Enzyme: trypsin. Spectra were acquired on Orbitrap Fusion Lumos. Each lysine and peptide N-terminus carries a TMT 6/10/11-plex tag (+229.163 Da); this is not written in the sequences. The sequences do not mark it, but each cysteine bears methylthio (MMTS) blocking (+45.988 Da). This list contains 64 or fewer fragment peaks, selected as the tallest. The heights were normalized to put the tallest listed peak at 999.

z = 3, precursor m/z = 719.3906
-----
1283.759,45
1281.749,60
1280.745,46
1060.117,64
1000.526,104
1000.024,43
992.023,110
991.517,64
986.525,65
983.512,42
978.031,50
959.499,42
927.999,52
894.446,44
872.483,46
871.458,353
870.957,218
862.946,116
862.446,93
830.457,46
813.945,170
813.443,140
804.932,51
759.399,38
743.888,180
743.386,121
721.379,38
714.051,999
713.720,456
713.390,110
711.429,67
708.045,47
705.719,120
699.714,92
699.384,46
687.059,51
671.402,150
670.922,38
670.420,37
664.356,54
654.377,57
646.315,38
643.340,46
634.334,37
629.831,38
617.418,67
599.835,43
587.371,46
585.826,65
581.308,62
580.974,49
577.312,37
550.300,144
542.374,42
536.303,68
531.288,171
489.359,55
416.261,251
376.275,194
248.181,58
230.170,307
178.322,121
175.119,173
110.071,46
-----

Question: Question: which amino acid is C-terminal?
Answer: The residue is arginine (R).

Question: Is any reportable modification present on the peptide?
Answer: None.

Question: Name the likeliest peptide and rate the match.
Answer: ARVDVERDNLIDDLQR (prob. 99%)

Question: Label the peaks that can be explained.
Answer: y(1) +R 175.12 | y(3) +LQ 416.26 | y(4) +D 531.29 | y(5) +D 646.32 | y(6) +I 759.40 | y(7) +L 872.48 | y(8) +N 986.53 | y(12)^2 743.39 | b(4) 671.40 | b(8)^2 585.83 | b(10)^2 +NL 699.38 | b(12)^2 +ID 813.44 | b(13)^2 +D 870.96 | b(4)-17 654.38 | b(8)-17^2 577.31 | b(9)-17^2 634.33 | b(12)-17^2 804.93 | b(13)-17^2 862.45 | precursor-18^3 713.39 | precursor-17^3 713.72 | cleaved tag 230.17 | precursor-17^3 M+1 714.05 | y(12)^2 M+1 743.89 | b(12)^2 M+1 813.95 | b(13)-17^2 M+1 862.95 | b(13)^2 M+1 871.46

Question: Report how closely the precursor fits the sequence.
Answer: The expected m/z is 719.3922, making the error -2.3 ppm.